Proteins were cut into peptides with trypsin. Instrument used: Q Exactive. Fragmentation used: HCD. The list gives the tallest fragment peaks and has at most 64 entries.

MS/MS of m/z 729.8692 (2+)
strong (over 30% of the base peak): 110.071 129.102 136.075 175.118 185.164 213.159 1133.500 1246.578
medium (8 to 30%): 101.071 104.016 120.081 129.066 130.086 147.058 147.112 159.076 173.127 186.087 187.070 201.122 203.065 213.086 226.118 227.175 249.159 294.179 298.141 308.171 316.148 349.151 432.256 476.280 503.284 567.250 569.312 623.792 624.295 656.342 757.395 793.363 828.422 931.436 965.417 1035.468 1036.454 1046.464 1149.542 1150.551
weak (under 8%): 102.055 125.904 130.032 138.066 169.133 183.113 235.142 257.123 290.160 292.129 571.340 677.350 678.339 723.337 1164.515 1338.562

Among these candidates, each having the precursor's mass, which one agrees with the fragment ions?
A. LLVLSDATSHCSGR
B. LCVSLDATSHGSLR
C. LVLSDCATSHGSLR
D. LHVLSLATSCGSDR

It's C: LVLSDCATSHGSLR.

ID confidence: 99%
Labelled peaks: 110.071 [imm(H)], 173.127 [LS-28 internal], 175.118 [y1], 183.113 [LS-18 internal], 185.164 [a2], 201.122 [LS internal], 203.065 [SD internal], 213.159 [b2], 298.141 [LSD-18 internal], 316.148 [LSD internal], 432.256 [y4], 567.250 [y11^2], 569.312 [y5], 623.792 [y12^2], 624.295 [y12^2 13C], 656.342 [y6], 757.395 [y7], 828.422 [y8], 931.436 [y9], 1046.464 [y10], 1133.500 [y11], 1246.578 [y12]